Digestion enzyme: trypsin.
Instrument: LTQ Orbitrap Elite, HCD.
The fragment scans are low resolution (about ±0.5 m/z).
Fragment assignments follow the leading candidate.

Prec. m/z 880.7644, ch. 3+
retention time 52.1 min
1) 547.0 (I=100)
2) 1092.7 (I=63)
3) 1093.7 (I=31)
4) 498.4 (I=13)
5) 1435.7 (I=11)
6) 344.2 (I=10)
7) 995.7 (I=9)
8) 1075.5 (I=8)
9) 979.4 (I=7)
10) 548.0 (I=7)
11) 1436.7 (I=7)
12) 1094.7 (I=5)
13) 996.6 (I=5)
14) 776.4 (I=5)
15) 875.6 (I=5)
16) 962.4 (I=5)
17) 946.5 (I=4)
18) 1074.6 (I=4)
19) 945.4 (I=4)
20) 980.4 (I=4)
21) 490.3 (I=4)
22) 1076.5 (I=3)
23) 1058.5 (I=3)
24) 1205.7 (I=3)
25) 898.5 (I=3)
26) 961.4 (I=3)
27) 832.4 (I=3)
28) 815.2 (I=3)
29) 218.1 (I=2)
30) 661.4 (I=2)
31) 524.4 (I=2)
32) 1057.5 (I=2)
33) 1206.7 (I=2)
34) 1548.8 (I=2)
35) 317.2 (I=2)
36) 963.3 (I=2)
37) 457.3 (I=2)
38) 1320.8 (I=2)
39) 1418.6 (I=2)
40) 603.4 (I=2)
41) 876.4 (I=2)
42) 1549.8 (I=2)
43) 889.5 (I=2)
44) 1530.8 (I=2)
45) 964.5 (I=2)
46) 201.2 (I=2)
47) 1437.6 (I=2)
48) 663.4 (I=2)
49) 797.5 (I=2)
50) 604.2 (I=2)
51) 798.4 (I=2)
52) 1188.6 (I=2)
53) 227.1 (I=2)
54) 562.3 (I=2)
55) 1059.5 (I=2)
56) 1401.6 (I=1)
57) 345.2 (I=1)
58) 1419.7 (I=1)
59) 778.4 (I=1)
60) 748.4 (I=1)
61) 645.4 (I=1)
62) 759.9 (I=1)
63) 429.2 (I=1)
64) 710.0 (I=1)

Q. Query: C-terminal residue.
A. Lysine, written K.

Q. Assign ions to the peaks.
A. [(218.1, "y2 +AK"), (317.2, "y3 +V"), (898.5, "y8"), (995.7, "y9 +P"), (498.4, "y9 2+"), (1092.7, "y10 +P"), (661.4, "b6"), (832.4, "b8 +GN"), (979.4, "b9 +F"), (961.4, "b9-H2O"), (1075.5, "b10-NH3 or y10-NH3"), (1435.7, "y13 or b13"), (980.4, "b9 iso1"), (996.6, "y9 iso1"), (1093.7, "y10 iso1")]

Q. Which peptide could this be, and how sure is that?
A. TNSDENGNFIIDDIPPGFYTIVAK, 0.99

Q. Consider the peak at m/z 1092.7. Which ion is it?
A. Ion: y10. m/z: 1092.7. Corresponds to the last 10 residues (PPGFYTIVAK), charge 1+.

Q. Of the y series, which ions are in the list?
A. y2, y3, y8, y9 and y10.